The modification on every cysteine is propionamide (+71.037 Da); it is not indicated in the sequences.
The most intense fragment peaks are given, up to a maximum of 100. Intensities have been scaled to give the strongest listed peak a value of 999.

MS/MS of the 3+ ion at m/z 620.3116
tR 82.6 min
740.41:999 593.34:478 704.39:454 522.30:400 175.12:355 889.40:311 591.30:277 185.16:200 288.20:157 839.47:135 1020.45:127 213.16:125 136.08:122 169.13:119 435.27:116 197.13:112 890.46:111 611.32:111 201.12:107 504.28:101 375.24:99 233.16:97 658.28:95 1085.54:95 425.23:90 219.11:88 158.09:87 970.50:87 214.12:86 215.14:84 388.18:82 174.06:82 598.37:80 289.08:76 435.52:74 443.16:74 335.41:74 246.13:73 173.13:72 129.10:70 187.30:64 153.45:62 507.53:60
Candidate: FGVEQNVDMVFASFIR, 99%
Calculated mass: 1857.9084 Da
Intensity explained: 52%
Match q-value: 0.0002
Measured neutral mass: 1857.913 Da
Order not shown by the fragments: F1-V7
Annotated peaks:
  175.12 y1+
  288.20 y2+
  435.27 y3+
  522.30 y4+
  593.34 y5+
  740.41 y6+
  839.47 y7+
  1085.54 y9+
  889.40 b8+
  1020.45 b9+
  158.09 y1-NH3+
  658.28 b6-NH3+
  214.12 int. NV
  219.11 int. FA

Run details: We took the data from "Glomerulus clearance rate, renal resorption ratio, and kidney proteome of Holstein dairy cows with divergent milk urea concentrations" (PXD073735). The sample derives from Bos taurus. Recorded for this sample: strain: German Holstein; material: kidney cortex and medulla; medium: total mixed ration, 15% crude protein. Enzyme used for proteolysis: trypsin. Instrument of acquisition: Q Exactive HF.